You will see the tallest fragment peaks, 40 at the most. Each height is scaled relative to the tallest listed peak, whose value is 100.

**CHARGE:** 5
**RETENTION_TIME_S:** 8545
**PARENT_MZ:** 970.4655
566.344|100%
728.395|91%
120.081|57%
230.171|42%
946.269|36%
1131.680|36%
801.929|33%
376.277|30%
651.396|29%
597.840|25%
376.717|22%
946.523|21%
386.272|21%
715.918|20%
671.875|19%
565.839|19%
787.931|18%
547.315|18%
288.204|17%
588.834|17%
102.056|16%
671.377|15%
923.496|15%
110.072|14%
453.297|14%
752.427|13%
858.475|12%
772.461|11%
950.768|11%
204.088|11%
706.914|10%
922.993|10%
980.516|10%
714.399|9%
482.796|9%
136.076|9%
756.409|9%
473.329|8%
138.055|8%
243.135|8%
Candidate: [TMT6plex]-RPPGDVLETFNFLENADDS[Phospho]DEEENDM[Oxidation]IEGIPEGK[TMT6plex]DK[TMT6plex] - highly likely, 90%
Mods: a TMT 6/10/11-plex tag on the N-terminus, phosphorylation on S19, oxidation on M26, a TMT 6/10/11-plex tag on K34 and a TMT 6/10/11-plex tag on K36
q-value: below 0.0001
Protein: Striatin-3 (Strn3, Q9ERG2)
Organism: Mus musculus
Precursor neutral mass: 4847.291 Da
Order not shown by the fragments: P2-D5, V6-L7, N15-M26, G29-I30, P31-E32, G33-D35
Fragment annotation: imm E at 102.056, imm F at 120.081, whole tag at 230.171, int. LE at 243.135, y1 at 376.277, b5^2 at 376.717, b1 at 386.272, y4^2 at 453.297, b7^2 at 482.796, b8^2 at 547.315, y6^2 at 566.344, b9-18^2 at 588.834, b9^2 at 597.840, y8^2 at 651.396, b10^2 at 671.377, b10^2 13C at 671.875, y9-18^2 at 706.914, y9^2 at 715.918, b11^2 at 728.395, b5 at 752.427, int. PEGK[TMT6plex]D at 756.409, y10^2 at 772.461, b12^2 at 801.929, b13^2 at 858.475, b14^2 at 922.993, b14^2 13C at 923.496, y6 at 1131.680

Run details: Source organism: Mus musculus. Experimental condition: method: TMT labelled, phosphopeptide enrichment, LC-MS/MS. Enzyme: trypsin. The fragmentation method was HCD.